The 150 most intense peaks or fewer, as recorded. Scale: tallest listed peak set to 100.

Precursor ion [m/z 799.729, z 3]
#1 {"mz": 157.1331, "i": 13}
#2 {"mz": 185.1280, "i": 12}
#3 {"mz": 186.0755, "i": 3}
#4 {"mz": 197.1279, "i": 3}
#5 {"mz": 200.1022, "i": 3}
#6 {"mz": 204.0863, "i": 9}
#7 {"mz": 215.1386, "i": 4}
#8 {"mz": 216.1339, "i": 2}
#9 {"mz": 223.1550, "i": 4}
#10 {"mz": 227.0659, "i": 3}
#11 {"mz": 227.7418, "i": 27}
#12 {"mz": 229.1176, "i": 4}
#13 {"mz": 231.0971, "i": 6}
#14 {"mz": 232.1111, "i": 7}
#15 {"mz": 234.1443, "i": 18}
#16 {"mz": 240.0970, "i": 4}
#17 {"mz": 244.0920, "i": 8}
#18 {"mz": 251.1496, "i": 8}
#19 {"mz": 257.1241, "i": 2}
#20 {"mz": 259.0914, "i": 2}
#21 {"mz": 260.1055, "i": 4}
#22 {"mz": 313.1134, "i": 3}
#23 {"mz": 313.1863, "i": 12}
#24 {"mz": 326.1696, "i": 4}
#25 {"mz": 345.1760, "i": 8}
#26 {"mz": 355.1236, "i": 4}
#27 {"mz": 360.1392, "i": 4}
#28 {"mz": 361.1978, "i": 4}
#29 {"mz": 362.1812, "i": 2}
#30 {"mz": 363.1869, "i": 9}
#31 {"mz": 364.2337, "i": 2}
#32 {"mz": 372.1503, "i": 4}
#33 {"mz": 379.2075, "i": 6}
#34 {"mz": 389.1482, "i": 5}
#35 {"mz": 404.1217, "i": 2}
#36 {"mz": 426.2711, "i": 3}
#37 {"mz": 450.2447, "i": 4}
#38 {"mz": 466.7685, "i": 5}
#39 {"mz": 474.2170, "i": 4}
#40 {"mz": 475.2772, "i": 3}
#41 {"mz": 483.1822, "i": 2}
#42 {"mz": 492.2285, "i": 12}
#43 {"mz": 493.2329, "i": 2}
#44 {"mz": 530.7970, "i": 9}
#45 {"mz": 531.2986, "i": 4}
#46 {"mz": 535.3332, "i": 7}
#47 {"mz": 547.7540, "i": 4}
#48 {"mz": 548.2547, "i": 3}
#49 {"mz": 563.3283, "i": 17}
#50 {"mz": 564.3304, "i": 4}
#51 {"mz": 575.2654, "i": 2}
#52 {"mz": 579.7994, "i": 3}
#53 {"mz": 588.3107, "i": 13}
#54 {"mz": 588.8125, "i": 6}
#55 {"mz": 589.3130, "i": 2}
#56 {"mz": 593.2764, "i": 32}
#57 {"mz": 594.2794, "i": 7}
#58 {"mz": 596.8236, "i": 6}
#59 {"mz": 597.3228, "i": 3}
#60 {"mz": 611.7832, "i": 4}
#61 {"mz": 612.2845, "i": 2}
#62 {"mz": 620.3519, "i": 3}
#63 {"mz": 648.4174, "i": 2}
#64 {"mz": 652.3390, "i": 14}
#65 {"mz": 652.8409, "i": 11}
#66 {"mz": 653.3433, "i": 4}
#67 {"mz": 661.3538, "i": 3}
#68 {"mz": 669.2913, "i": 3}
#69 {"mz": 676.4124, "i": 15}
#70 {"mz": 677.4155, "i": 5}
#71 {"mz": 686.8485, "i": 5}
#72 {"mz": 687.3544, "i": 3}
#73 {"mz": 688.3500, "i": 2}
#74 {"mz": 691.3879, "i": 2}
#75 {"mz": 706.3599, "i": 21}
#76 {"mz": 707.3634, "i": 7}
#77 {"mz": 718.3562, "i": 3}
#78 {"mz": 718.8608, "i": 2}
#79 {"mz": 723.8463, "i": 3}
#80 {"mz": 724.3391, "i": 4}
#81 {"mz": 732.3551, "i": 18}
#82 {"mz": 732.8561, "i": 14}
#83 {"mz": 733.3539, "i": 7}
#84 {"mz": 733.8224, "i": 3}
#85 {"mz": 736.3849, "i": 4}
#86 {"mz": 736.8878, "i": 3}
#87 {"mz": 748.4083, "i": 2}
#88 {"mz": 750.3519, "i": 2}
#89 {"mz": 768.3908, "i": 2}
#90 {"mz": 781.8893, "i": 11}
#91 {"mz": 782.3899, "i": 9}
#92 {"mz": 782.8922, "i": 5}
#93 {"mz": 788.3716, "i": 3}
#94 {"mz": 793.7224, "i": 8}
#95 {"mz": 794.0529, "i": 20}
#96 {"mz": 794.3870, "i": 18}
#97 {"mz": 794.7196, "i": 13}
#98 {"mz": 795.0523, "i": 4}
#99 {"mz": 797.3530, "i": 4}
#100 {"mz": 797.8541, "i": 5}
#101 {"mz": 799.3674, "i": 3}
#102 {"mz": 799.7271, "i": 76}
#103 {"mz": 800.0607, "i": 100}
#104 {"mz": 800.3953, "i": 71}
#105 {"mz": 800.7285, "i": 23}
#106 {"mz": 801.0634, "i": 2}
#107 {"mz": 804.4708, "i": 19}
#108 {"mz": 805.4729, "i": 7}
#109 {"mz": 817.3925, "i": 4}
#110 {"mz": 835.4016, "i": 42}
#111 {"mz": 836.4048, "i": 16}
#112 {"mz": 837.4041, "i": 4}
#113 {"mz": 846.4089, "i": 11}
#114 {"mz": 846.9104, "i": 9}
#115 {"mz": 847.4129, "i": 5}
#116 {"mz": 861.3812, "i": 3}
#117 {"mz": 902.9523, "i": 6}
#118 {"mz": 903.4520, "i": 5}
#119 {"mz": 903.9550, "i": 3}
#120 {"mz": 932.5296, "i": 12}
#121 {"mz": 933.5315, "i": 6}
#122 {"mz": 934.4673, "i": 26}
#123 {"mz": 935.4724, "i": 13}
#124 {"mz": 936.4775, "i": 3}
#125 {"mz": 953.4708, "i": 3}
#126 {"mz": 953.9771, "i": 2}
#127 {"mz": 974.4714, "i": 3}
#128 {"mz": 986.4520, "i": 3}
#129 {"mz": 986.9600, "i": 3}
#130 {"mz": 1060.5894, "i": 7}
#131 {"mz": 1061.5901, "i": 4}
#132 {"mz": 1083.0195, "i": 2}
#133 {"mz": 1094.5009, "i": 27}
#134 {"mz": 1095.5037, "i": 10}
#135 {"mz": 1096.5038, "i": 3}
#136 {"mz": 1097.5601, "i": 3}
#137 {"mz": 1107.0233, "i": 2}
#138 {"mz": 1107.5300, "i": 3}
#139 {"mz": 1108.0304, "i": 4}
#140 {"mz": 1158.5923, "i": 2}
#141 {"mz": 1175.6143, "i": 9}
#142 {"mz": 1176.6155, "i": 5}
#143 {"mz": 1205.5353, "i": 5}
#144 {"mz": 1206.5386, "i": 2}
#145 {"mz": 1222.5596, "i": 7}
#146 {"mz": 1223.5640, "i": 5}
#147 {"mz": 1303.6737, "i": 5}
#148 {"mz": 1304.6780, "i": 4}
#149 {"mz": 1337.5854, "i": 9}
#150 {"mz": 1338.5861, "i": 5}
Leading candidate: LAQIHIQQQDQC[Carbamidomethyl]VEITEESK (very strong)
Theoretical neutral mass: 2396.1642 Da | Intensity explained: 89% | Backbone bonds with an ion: 17 of 19 | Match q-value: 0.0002
Peak assignments:
157.1331 a2
185.1280 b2
197.1279 internal IT-H2O
200.1022 internal AQ
215.1386 internal IT
216.1339 y2-H2O
223.1550 internal IH-CO
229.1176 internal VE
231.0971 internal TE
232.1111 internal C[Carbamidomethyl]V-CO
234.1443 y2
244.0920 internal QD
251.1496 internal IH
257.1241 internal QQ
259.0914 internal EE
260.1055 internal C[Carbamidomethyl]V
313.1863 b3
345.1760 y3-H2O
360.1392 internal TEE
363.1869 y3
364.2337 internal IHI
372.1503 internal QQD
379.2075 internal QIH
389.1482 internal C[Carbamidomethyl]VE
404.1217 internal DQC[Carbamidomethyl]
426.2711 b4
450.2447 internal AQIH
466.7685 b8++
474.2170 y4-H2O
492.2285 y4
493.2329 y4 iso1
530.7970 b9++
531.2986 b9++ iso1
535.3332 a5
547.7540 y9++
548.2547 y9++ iso1
563.3283 b5
564.3304 b5 iso1
575.2654 y5-H2O
579.7994 b10-NH3++
588.3107 b10++
588.8125 b10++ iso1
589.3130 b10++ iso2
593.2764 y5
594.2794 y5 iso1
611.7832 y10++
612.2845 y10++ iso1
648.4174 a6
652.3390 b11++
652.8409 b11++ iso1
653.3433 b11++ iso2
669.2913 y11++
676.4124 b6
677.4155 b6 iso1
706.3599 y6
707.3634 y6 iso1
723.8463 b12-NH3++
732.3551 b12++
732.8561 b12++ iso1
733.3539 b12++ iso2
781.8893 b13++
782.3899 b13++ iso1
782.8922 b13++ iso2
793.7224 precursor-H2O+++
794.0529 precursor-NH3+++
794.3870 precursor-NH3+++ iso1
794.7196 precursor-NH3+++ iso2
795.0523 precursor-NH3+++ iso3
797.3530 y13++
797.8541 y13++ iso1
799.7271 precursor+++
800.0607 precursor+++ iso1
800.3953 precursor+++ iso2
800.7285 precursor+++ iso3
804.4708 b7
805.4729 b7 iso1
817.3925 y7-H2O
835.4016 y7
836.4048 y7 iso1
837.4041 y7 iso2
846.4089 b14++
846.9104 b14++ iso1
847.4129 b14++ iso2
861.3812 y14++
902.9523 b15++
903.4520 b15++ iso1
903.9550 b15++ iso2
932.5296 b8
933.5315 b8 iso1
934.4673 y8
935.4724 y8 iso1
936.4775 y8 iso2
953.4708 b16++
953.9771 b16++ iso1
986.4520 y16++
986.9600 y16++ iso1
1060.5894 b9
1061.5901 b9 iso1
1094.5009 y9
1095.5037 y9 iso1
1096.5038 y9 iso2
1107.0233 y18++
1107.5300 y18++ iso1
1108.0304 y18++ iso2
1158.5923 b10-NH3
1175.6143 b10
1176.6155 b10 iso1
1205.5353 y10-NH3
1206.5386 y10-NH3 iso1
1222.5596 y10
1223.5640 y10 iso1
1303.6737 b11
1304.6780 b11 iso1
1337.5854 y11
1338.5861 y11 iso1

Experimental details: Digested with trypsin. How were the ions fragmented? By HCD.